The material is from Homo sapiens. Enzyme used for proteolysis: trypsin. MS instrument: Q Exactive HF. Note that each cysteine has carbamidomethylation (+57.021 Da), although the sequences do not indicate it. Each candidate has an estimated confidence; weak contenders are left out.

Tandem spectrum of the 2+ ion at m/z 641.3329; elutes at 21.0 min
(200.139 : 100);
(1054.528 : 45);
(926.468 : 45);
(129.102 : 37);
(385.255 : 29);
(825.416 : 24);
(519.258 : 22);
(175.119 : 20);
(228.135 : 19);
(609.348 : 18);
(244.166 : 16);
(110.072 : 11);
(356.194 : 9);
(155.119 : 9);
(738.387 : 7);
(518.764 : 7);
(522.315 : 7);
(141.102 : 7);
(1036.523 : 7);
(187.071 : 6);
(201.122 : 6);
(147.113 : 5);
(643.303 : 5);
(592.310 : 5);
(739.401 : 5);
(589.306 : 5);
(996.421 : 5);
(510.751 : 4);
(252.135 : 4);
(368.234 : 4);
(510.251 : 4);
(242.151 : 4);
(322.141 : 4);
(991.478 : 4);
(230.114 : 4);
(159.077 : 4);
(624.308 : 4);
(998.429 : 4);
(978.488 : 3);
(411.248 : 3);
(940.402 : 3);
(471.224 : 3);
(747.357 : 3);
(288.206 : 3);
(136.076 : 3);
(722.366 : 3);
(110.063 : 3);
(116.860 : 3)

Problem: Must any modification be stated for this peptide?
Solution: No modification to report.

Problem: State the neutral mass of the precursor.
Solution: The neutral mass is 1280.651 Da, from (m/z − 1.00728) × 2.

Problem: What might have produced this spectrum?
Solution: NIQTSESHPLR
Confidence: high

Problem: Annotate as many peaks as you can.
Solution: 110.072 = imm(H) | 175.119 = y1 | 200.139 = a2 | 228.135 = b2 | 230.114 = QT internal | 242.151 = IQ internal | 288.206 = y2 | 356.194 = b3 | 368.234 = y3-17 | 385.255 = y3 | 518.764 = y9-18^2 | 519.258 = y9-17^2 | 522.315 = y4 | 609.348 = y5 | 738.387 = y6 | 825.416 = y7 | 926.468 = y8 | 1036.523 = y9-18 | 1054.528 = y9

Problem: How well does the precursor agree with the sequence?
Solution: m/z calculated: 641.3309. Resulting error: +3.1 ppm.

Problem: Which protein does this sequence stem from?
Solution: Receptor-type tyrosine-protein phosphatase eta (PTPRJ, Q12913), residues 1186 to 1196.

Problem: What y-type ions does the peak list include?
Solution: y1, y2, y3, y4, y5, y6, y7, y8 and y9.